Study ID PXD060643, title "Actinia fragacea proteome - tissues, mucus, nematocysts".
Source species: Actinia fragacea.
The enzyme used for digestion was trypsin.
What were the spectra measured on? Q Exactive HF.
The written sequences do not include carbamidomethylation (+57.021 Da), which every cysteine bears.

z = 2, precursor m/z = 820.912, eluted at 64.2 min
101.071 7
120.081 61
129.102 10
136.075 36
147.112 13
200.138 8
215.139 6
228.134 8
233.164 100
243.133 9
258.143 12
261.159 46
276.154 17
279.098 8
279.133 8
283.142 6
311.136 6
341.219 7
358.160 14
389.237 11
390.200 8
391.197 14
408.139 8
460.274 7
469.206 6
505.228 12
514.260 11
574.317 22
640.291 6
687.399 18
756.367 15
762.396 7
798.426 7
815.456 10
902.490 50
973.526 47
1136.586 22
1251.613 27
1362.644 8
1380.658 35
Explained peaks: {"y1 +K": 147.112, "y2 +E": 276.154, "y3 +I": 389.237, "y4 +A": 460.274, "y5 +N": 574.317, "y6 +L": 687.399, "y7 +Q": 815.456, "y8 +S": 902.490, "y9 +A": 973.526, "y10 +Y": 1136.586, "y11 +D": 1251.613, "y12 +E": 1380.658, "b2 +FL": 261.159, "b3 +E": 390.200, "b4 +D": 505.228, "y1-H2O": 129.102, "y2-H2O": 258.143, "y7-NH3": 798.426, "y12-H2O": 1362.644, "a2": 233.164, "internal LN-CO": 200.138, "internal LE-CO": 215.139, "internal LN": 228.134, "internal LE": 243.133, "internal DY": 279.098, "internal LED": 358.160, "internal EDY": 408.139, "Imm-Q": 101.071, "Imm-F": 120.081, "Imm-Y": 136.075}
Peptide: FLEDYASQLNAIEK (prob. 0.99)
PTMs: none; Formula: C74H113N17O25; Protein: WASH complex subunit 4-like (LOC116307297, A0A6P8J610); Position in protein: 30-43; Observed mass: 1639.809 Da